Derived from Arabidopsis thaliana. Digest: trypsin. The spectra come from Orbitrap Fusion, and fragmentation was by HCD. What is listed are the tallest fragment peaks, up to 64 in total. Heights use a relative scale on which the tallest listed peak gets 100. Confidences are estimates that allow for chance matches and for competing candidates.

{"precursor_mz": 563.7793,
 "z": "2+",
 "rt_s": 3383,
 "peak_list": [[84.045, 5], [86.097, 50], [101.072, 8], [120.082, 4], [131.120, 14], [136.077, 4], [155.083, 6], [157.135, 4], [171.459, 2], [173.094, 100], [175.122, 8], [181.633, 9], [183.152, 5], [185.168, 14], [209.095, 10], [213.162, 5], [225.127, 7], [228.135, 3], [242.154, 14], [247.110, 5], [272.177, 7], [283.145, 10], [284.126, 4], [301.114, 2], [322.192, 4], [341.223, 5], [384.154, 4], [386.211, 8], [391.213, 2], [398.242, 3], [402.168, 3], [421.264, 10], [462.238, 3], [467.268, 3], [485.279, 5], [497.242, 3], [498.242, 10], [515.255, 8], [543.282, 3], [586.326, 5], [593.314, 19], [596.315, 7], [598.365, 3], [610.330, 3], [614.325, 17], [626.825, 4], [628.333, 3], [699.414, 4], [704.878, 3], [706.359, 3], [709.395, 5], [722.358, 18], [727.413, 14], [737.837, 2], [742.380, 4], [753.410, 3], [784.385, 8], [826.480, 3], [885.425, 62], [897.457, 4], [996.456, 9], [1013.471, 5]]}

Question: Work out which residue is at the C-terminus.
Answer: R = arginine.

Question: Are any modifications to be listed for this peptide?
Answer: Negative.

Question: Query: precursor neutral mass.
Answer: Evaluating 2 × (m/z − 1.00728) gives 1125.544 Da.

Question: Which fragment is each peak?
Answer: 885.425 y7, 86.097 imm L/I, 593.314 y5, 722.358 y6, 242.154 b2, 498.242 y8-H2O 2+, 421.264 y3, 996.456 y8-NH3, 175.122 y1, 101.072 imm Q, 225.127 b2-NH3, 84.045 imm E-H2O, 136.077 imm Y, 322.192 y2, 120.082 imm F

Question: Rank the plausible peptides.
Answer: IQYEGDVFR [firm]

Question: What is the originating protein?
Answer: Probable methyltransferase PMT2 (At1g26850, B9DFI7), residues 170 to 178.